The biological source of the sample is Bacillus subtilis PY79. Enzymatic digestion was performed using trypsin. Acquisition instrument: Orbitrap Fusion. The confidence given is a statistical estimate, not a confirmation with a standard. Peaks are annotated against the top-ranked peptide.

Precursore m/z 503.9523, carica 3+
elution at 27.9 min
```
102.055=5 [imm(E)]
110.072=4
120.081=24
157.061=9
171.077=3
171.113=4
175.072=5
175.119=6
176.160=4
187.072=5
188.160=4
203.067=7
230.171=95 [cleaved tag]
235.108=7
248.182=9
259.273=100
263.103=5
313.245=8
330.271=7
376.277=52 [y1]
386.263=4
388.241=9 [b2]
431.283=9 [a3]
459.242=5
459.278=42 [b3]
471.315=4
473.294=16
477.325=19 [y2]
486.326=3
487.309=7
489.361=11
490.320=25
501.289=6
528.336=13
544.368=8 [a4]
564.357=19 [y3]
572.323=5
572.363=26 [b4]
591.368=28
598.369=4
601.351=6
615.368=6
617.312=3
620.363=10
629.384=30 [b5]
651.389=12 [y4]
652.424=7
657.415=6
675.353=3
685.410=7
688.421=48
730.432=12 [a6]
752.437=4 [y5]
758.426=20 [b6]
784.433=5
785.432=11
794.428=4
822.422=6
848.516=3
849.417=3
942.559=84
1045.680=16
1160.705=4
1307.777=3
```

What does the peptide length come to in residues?
It has 11 residues.

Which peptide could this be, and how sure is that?
[+229.1629]-GTAIGETSSTK[+229.1629] [90%]

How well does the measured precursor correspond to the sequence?
The calculated m/z comes out at 503.9557, for an error of -6.7 ppm.

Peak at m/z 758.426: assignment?
Ion: b6. m/z: 758.426. Corresponds to the first 6 residues (GTAIGE), charge 1+.

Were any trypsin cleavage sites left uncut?
None.

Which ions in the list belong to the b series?
b2, b3, b4, b5 and b6.